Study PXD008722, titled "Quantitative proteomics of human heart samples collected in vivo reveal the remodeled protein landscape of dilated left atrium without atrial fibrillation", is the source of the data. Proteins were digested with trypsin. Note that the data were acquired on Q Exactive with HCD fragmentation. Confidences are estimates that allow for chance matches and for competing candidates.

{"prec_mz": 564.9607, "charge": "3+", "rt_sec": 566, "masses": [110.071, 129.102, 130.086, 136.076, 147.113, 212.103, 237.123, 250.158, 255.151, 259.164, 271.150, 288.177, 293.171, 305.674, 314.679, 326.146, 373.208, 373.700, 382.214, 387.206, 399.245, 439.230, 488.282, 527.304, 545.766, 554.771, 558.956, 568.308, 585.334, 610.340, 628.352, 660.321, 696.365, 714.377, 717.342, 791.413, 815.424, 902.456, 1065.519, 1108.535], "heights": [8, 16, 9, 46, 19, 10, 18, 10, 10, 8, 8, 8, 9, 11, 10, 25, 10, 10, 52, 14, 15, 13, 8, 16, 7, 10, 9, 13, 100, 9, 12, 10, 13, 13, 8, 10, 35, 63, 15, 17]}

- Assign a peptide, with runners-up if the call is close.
  RNKQTYSTEPNNLK
Confidence: 0.99

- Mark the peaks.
  * 129.102 = y1-H2O
* 130.086 = y1-NH3
* 136.076 = imm. Y
* 147.113 = y1
* 212.103 = internal PN
* 255.151 = b4-H2O++
* 271.150 = b2
* 293.171 = y5++
* 305.674 = b5-H2O++
* 314.679 = b5++
* 326.146 = internal PNN
* 387.206 = b6-H2O++
* 399.245 = b3
* 439.230 = internal PNNL
* 488.282 = y4
* 527.304 = b4
* 545.766 = b9-H2O++
* 554.771 = b9++
* 558.956 = p-H2O+++
* 568.308 = y5-NH3
* 585.334 = y5
* 610.340 = b5-H2O
* 628.352 = b5
* 660.321 = b11++
* 696.365 = y6-H2O
* 714.377 = y6
* 717.342 = b12++
* 791.413 = b6
* 815.424 = y7
* 902.456 = y8
* 1065.519 = y9
* 1108.535 = b9

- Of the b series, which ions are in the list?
  b2, b3, b4, b5, b6, b9, b11 and b12.

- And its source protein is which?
  Large ribosomal subunit protein eL28 (RPL28, P46779), residues 20 to 33.

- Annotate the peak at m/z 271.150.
  m/z 271.150 corresponds to b2, i.e. the first 2 residues (RN), charge 1+.